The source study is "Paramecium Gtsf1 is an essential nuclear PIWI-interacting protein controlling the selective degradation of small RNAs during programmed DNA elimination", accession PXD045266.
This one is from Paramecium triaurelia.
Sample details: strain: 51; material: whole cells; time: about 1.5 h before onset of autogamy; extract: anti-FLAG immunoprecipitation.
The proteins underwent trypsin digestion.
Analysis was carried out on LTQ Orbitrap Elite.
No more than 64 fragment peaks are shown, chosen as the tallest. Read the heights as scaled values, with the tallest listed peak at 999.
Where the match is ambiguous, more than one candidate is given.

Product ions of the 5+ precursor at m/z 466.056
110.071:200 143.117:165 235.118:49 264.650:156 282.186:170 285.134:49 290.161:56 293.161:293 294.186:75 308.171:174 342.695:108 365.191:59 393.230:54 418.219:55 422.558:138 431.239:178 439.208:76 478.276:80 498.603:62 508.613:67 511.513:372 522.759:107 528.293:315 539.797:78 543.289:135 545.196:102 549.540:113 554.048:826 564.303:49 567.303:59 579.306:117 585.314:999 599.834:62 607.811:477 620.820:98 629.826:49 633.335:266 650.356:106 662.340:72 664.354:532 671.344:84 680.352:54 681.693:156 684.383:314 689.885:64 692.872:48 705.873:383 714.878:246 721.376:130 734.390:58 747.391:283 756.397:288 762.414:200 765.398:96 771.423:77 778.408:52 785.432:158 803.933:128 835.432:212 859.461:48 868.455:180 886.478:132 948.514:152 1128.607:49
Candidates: {"LGIHGIEDLIHEITTVGPHFK": "99%"}
Modified residues: none
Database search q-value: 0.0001
Protein match: 60S ribosomal protein L7 (POCTA_138.1.T1490041, A0A8S1YDJ6)
Observed mass: 2325.244 Da
Residues whose order the peaks leave open: L1-I3, H4-G5, H19-K21
Annotated peaks:
- 431.24: y3 +HFK
- 528.29: y4 +P
- 264.65: y4++
- 585.31: y5 +G
- 293.16: y5++
- 684.38: y6 +V
- 342.70: y6++
- 785.43: y7 +T
- 886.48: y8 +T
- 1128.61: y10 +EI
- 633.34: y11++ +H
- 422.56: y11+++
- 803.93: y14++ +DLI
- 868.46: y15++ +E
- 579.31: y15+++
- 681.69: y18+++ +HGI
- 478.28: b5
- 835.43: b8 +IED
- 418.22: b8++
- 948.51: b9 +L
- 599.83: b11++ +IH
- 664.35: b12++ +E
- 771.42: b14++ +IT
- 762.41: b14-H2O++
- 143.12: a2
- 235.12: internal PH
- 285.13: internal HF
- 308.17: internal GIH
- 365.19: internal GIHG
- 439.21: internal GPHF
- 110.07: H immonium